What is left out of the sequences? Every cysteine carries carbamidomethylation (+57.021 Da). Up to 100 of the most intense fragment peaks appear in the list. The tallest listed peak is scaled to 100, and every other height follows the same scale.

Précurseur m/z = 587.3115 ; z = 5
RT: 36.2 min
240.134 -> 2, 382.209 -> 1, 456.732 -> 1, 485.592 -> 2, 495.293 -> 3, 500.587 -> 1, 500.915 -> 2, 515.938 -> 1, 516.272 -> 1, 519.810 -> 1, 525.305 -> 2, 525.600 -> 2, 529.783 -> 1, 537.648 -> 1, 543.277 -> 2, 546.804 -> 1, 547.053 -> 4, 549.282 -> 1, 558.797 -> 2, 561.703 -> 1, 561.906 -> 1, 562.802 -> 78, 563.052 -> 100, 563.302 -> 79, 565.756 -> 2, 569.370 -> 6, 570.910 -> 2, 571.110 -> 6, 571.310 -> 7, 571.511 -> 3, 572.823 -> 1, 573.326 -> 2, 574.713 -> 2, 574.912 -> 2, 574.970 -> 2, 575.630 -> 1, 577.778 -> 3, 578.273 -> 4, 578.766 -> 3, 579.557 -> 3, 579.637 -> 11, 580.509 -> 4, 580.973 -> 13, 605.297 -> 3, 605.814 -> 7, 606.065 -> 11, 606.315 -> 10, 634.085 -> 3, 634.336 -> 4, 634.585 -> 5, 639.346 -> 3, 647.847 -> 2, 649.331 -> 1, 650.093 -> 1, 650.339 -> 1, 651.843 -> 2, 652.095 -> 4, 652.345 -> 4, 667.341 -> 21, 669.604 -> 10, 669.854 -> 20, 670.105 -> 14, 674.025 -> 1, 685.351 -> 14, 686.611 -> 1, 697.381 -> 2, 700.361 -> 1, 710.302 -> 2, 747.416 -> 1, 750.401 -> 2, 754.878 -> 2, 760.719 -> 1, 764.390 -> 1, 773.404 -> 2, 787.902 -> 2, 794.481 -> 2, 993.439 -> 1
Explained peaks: 652.345 = y5, 639.346 = y11(2+), 685.351 = b7, 700.361 = b13(2+), 764.390 = b14(2+) +Q, 634.336 = y5-18, 747.416 = y6-18, 240.134 = b2-18, 382.209 = b4-18, 495.293 = b5-18, 667.341 = b7-18
Possible identities:
  EKAALGDPNM[Oxidation]RSLQKGDVIQLERKGY: 60%
  other: 40%
Neutral mass: 2931.521 Da

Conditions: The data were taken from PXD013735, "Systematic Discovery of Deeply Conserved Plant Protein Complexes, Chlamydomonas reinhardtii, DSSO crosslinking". Species of origin: Chlamydomonas reinhardtii. Sample conditions: run type: fraction series; strain: UTEX 90; material: whole-cell native extract; treatment: DSSO crosslinking (0.5 mM, 1 hour); extract: size exclusion chromatography fraction of native extract; fraction: SEC fraction 16. Proteins were cut into peptides with chymotrypsin. Instrument: Orbitrap Fusion Lumos, CID.